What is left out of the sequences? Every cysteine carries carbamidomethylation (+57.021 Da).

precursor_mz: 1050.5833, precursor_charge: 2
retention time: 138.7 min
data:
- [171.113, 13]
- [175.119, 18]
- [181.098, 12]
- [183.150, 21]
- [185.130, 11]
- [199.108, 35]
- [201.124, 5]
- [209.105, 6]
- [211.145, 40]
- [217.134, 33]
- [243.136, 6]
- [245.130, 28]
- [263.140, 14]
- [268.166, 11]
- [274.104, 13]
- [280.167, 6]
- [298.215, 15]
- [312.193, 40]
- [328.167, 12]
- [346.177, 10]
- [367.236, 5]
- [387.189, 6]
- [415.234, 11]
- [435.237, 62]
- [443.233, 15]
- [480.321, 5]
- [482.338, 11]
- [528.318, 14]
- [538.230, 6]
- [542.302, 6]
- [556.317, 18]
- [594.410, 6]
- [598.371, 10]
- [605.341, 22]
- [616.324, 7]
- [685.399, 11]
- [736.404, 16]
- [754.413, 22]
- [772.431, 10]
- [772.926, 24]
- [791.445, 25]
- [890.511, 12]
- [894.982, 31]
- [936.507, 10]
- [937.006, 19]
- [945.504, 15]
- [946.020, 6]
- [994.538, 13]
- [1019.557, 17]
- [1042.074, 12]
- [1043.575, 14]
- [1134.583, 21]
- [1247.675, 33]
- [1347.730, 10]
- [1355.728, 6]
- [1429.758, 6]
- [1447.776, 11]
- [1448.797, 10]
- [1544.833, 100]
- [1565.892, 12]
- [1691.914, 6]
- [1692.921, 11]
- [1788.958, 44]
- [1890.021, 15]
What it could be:
#1 IPTPFPTVLDEVSVGIPYR: almost certain
PTMs: none
Calculated mass: 2099.1303 Da
Intensity explained: 79%
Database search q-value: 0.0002
Species: Nematostella vectensis
Order not fixed by the main ion series: I1-P2, S13-V14, G15-I16, P17-Y18
Fragment ions: {"171.113": "int GI", "175.119": "y1", "181.098": "int PT-18", "183.150": "a2", "199.108": "int PT", "201.124": "int TV", "211.145": "b2", "217.134": "int PF-28", "245.130": "int PF", "268.166": "int GIP", "312.193": "b3", "328.167": "int TPF-18", "346.177": "int TPF", "367.236": "int VGIP", "435.237": "y3", "443.233": "int PTPF", "528.318": "a5", "542.302": "int PFPTV", "556.317": "b5", "605.341": "y5", "736.404": "b7-18", "754.413": "b7", "772.926": "y14(2+)", "791.445": "y7", "890.511": "y8", "894.982": "y16(2+)", "936.507": "y17-18(2+)", "937.006": "y17-18(2+) 13C", "945.504": "y17(2+)", "1019.557": "y9", "1042.074": "prec-17(2+)", "1134.583": "y10", "1247.675": "y11", "1429.758": "y13-18", "1447.776": "y13", "1544.833": "y14", "1691.914": "y15", "1692.921": "y15 13C", "1788.958": "y16", "1890.021": "y17"}

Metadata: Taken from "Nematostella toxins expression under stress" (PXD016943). The material is from Nematostella vectensis. Recorded for this sample: material: whole polyps (3 females pooled); strain: North Carolina population; treatment: control (20 °C, normal conditions). Proteins were proteolysed with trypsin. The instrument was Q Exactive, and the fragmentation method was HCD.